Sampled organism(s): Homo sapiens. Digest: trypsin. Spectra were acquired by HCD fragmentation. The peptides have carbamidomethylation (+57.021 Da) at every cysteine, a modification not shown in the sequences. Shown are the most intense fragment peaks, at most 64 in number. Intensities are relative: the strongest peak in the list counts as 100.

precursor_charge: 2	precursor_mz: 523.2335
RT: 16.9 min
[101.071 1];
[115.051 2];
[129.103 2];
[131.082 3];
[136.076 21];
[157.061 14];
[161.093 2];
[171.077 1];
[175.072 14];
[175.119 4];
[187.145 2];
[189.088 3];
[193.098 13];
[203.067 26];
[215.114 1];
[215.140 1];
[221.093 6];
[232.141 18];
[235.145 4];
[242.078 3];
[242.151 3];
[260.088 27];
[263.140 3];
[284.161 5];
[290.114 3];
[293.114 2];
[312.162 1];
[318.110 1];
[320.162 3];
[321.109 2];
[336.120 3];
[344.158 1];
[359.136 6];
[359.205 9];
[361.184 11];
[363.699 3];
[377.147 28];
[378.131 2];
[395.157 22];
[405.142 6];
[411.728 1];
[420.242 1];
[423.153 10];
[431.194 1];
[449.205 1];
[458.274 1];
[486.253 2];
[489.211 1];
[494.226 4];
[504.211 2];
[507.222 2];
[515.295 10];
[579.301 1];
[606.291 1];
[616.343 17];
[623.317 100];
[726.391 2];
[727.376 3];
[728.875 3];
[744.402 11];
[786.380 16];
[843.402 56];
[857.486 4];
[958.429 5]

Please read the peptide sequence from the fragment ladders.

The precursor, m/z 523.2335 with charge state 2+, has neutral mass 1044.452 Da.

y series, read from the C-terminus, starting from water plus a proton (19.018):
y1 175.119: +156.101 = R
y2 232.141: +57.022 = G
y3 361.184: +129.043 = E
y5 623.317: +262.133 = possibly V + Y
y6 786.380: +163.063 = Y
y7 843.402: +57.022 = G
y8 958.429: +115.027 = D
From the final y ion to the full peptide (MH+): 87.03 = S

Take a proton (1.007) as the start and read the b series from the N-terminus:
b2 203.067: +202.060 = possibly A + M, or D + S
b3 260.088: +57.021 = G
b4 423.153: +163.065 = Y

Reading, N- to C-terminus: SDGY[262.133 Da]EGR (unresolved stretches are given as masses).

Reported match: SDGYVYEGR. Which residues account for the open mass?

262.133: VY, 262.132 by calculation
Total: 1044.451 Da calculated, 1044.452 Da from the precursor.

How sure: 99%
Ions assigned: y1 at 175.119 | y2 at 232.141 | y3 at 361.184 | y5 at 623.317 | y5++ at 312.162 | y6 at 786.380 | y7 at 843.402 | y8 at 958.429 | b2 at 203.067 | b3 at 260.088 | b4 at 423.153 | y2-NH3 at 215.114 | y3-NH3 at 344.158 | y4-NH3 at 507.222 | y5-NH3 at 606.291 | b3-H2O at 242.078 | b4-H2O at 405.142 | b5-H2O at 504.211 | a2 at 175.072 | a4 at 395.157 | internal GY-CO at 193.098 | internal GY at 221.093 | internal YV-CO at 235.145 | internal YV at 263.140 | internal YE at 293.114 | internal GYV at 320.162 | internal DGY at 336.120 | internal VYEG at 449.205 | imm(Y) at 136.076